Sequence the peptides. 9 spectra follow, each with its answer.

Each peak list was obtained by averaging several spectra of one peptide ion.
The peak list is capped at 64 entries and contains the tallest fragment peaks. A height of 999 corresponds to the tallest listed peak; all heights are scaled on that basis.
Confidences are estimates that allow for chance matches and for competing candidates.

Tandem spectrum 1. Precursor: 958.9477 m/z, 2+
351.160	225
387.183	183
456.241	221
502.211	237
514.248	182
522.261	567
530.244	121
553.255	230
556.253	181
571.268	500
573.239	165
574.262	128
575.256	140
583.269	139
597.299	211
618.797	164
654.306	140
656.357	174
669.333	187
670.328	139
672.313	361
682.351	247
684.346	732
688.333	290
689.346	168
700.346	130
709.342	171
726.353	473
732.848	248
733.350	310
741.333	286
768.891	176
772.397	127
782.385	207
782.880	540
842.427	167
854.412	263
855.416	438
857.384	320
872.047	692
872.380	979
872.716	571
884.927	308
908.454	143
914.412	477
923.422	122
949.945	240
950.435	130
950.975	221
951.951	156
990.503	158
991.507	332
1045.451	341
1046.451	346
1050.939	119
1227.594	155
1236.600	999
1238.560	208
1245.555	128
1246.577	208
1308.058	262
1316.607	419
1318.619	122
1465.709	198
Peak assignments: 387.18: b4 | 502.21: b5 | 522.26: y4 | 571.27: y10-NH3++ | 583.27: b6-H2O | 654.31: b7-H2O | 669.33: y5 | 670.33: y5 isotope | 672.31: b7 | 726.35: y6 | 741.33: b8-H2O | 854.41: b9-H2O | 857.38: y7 | 914.41: y8 | 923.42: y17++ | 949.95: precursor-H2O++ | 950.44: precursor-NH3++ | 1045.45: y9 | 1046.45: y9 isotope | 1245.56: y11 | 1316.61: y12
Peptide: ASDLDVASIMGMGFPSYR, probability 99%

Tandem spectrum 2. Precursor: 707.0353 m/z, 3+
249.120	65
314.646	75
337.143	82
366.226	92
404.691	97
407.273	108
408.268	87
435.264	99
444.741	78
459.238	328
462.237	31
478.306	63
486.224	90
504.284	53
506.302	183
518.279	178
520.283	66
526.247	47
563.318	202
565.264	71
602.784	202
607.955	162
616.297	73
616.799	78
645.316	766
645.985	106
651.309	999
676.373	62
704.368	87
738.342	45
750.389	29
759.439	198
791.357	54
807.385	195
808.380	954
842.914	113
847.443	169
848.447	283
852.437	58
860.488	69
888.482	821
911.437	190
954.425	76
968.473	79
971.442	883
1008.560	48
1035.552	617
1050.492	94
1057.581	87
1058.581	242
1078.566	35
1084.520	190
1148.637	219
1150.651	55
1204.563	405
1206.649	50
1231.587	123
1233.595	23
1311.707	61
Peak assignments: 314.65: y4-NH3++ | 404.69: y5++ | 407.27: a4 | 435.26: b4 | 444.74: b9++ | 459.24: y3 | 478.31: a5 | 486.22: y6++ | 506.30: b5 | 518.28: b10++ | 563.32: b6 | 607.96: y14+++ | 616.30: y8++ | 616.80: y8++ isotope | 645.32: y4 | 759.44: b8 | 791.36: y5-NH3 | 807.39: y12++ | 808.38: y5 | 842.91: y13++ | 860.49: a9 | 888.48: b9 | 911.44: y14++ | 954.43: y6-NH3 | 971.44: y6 | 1035.55: b10 | 1084.52: y7 | 1148.64: b11 | 1231.59: y8 | 1311.71: b12
Peptide: ALLHAGPVEFLYYWFHR, probability 99%

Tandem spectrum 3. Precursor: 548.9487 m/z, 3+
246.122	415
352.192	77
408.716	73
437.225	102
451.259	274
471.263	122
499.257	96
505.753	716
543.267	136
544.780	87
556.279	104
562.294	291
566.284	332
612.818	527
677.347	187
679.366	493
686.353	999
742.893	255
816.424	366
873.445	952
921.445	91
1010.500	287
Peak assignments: 246.12: a2 | 352.19: internal TLH | 408.72: y6++ | 437.23: y7++ | 451.26: y3 | 499.26: internal FTLH | 505.75: y8++ | 543.27: precursor-NH3+++ | 562.29: y9++ | 566.28: y4 | 612.82: y10++ | 677.35: y11-H2O++ | 679.37: y5 | 686.35: y11++ | 742.89: y12++ | 816.42: y6 | 873.45: y7 | 1010.50: y8
Peptide: C(+57.02)LFTLHGHLDYIR, probability 99%

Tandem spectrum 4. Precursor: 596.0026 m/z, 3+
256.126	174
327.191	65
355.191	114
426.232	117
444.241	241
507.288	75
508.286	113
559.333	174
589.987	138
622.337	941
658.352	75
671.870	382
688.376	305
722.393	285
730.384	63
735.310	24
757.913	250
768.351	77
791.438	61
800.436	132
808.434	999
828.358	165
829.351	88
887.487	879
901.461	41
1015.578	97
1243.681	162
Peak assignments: 426.23: b5-H2O | 444.24: b5 | 589.99: precursor-H2O+++ | 622.34: y11++ | 671.87: y12++ | 722.39: y13++ | 757.91: y14++ | 808.43: y15++ | 887.49: y8 | 1015.58: y9
Peptide: AVTATVPMKPPQFATVK, probability 90%

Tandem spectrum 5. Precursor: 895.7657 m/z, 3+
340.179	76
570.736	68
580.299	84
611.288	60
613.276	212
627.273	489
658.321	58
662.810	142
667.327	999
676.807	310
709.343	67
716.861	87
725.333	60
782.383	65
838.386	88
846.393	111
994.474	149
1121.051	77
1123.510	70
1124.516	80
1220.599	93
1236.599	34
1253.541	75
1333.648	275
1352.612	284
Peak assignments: 340.18: internal PLE | 570.74: b10++ | 580.30: y4 | 627.27: b11++ | 658.32: y11-H2O++ | 667.33: y11++ | 676.81: b12++ | 709.34: y5 | 716.86: y12++ | 725.33: b13++ | 838.39: y6 | 846.39: b15++ | 994.47: y8 | 1123.51: y9 | 1124.52: y9 isotope | 1236.60: y10 | 1253.54: b11 | 1333.65: y11 | 1352.61: b12
Peptide: AMDQSELNHNLVPLEVGEEYELR, probability 90%

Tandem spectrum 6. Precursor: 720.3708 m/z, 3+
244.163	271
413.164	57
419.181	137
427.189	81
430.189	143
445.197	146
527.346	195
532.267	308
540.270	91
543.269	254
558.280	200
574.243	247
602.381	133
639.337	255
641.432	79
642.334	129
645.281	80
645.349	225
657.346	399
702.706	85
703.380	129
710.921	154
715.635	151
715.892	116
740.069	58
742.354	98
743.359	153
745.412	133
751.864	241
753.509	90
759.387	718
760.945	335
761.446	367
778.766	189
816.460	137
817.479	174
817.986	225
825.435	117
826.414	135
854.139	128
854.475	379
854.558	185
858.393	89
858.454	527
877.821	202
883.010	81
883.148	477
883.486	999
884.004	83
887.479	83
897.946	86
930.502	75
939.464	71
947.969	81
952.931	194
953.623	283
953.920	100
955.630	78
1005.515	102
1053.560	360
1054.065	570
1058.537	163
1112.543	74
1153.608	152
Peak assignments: 419.18: y3 | 427.19: b6-H2O | 445.20: b6 | 532.27: y4 | 540.27: b7-H2O | 558.28: b7 | 574.24: internal PAFEE | 639.34: b8-H2O | 645.28: internal PAFEEA | 645.35: y5 | 657.35: b8 | 742.35: y6-NH3 | 743.36: y13-NH3++ | 751.86: y13++ | 759.39: y6 | 825.44: b10 | 858.45: y7 | 1058.54: y9
Peptide: AGSGTALVPAFEEAVNILDER, probability 99%

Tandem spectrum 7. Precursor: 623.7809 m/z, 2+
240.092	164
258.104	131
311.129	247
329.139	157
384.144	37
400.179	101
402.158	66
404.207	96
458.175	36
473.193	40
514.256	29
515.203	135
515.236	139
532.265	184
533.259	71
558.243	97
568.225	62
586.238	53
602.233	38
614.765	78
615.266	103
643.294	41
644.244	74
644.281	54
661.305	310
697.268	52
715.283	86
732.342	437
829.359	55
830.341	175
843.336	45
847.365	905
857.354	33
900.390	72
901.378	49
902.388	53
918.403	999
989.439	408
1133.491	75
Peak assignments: 240.09: b3-H2O | 258.10: b3 | 311.13: b4-H2O | 329.14: b4 | 400.18: b5 | 404.21: y3 | 458.18: internal AEQE | 514.26: y4-H2O | 515.20: b6 | 515.24: y4-NH3 | 532.27: y4 | 558.24: y11-H2O++ | 568.23: b7-H2O | 586.24: b7 | 614.77: precursor-H2O++ | 615.27: precursor-H2O++ isotope | 643.29: y5-H2O | 644.28: y5-NH3 | 661.31: y5 | 697.27: b8-H2O | 715.28: b8 | 732.34: y6 | 829.36: y7-H2O | 830.34: y7-NH3 | 843.34: b9 | 847.37: y7 | 900.39: y8-H2O | 901.38: y8-NH3 | 902.39: y8-NH3 isotope | 918.40: y8 | 989.44: y9 | 1133.49: y11
Peptide: (+42.01)-AGSAADAEQEQK, probability 99%

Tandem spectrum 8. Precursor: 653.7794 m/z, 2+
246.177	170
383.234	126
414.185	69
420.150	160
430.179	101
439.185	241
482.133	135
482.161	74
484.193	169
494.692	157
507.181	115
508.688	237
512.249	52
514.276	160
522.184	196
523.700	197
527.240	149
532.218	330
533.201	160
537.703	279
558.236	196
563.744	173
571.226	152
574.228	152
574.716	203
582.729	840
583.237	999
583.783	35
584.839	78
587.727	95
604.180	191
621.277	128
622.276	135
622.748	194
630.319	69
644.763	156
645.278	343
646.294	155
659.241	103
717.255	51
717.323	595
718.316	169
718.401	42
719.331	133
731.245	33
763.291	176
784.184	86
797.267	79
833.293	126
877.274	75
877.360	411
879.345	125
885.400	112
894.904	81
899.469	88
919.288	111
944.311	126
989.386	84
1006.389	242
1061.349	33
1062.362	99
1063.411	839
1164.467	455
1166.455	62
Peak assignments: 246.18: y2 | 383.23: y3 | 430.18: b5 | 439.19: y7++ | 484.19: internal SC(+57.02)HV | 494.69: y8-H2O++ | 522.18: b10-H2O++ | 523.70: y9-NH3++ | 532.22: y9++ | 574.23: y10-NH3++ | 582.73: y10++ | 583.24: y10++ isotope | 630.32: y5 | 644.76: precursor-H2O++ | 645.28: precursor-NH3++ | 659.24: b7-H2O | 717.32: y6 | 718.32: y6 isotope | 719.33: y6 2nd isotope | 877.36: y7 | 989.39: y8-NH3 | 1006.39: y8 | 1061.35: b10 | 1063.41: y9 | 1164.47: y10
Peptide: AATGEC(+57.02)SSC(+57.02)HVK, probability 99%

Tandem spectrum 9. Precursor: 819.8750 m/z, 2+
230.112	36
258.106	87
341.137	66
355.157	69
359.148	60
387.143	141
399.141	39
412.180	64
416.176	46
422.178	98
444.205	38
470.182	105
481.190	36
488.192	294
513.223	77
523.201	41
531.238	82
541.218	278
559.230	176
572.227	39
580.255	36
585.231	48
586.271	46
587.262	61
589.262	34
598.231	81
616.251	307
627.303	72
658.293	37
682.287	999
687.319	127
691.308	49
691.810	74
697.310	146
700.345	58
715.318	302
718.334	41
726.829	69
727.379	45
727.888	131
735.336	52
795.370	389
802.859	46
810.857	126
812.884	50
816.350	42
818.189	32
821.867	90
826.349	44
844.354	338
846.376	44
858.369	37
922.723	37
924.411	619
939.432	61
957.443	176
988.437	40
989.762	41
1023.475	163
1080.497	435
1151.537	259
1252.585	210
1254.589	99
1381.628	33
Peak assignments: 230.11: a3 | 258.11: b3 | 359.15: a4 | 387.14: b4 | 422.18: y3 | 470.18: b5-H2O | 488.19: b5 | 531.24: a6 | 541.22: b6-H2O | 559.23: b6 | 585.23: y4 | 598.23: b7-H2O | 616.25: b7 | 682.29: y5 | 687.32: a8 | 691.31: y12++ | 691.81: y12++ isotope | 697.31: b8-H2O | 715.32: b8 | 718.33: y13-NH3++ | 726.83: y13++ | 795.37: y6 | 810.86: precursor-H2O++ | 816.35: a9 | 826.35: b9-H2O | 844.35: b9 | 924.41: y7 | 939.43: b10-H2O | 957.44: b10 | 1023.48: y8 | 1080.50: y9 | 1151.54: y10 | 1252.59: y11 | 1381.63: y12
Peptide: DAAETAGVELPYSC(+57.02)R, probability 99%
Source protein: Ferredoxin-3, chloroplastic (FDX3, P27788) | Organism: Zea mays

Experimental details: The sample derives from Zea mays. Peptide fragmentation: CID.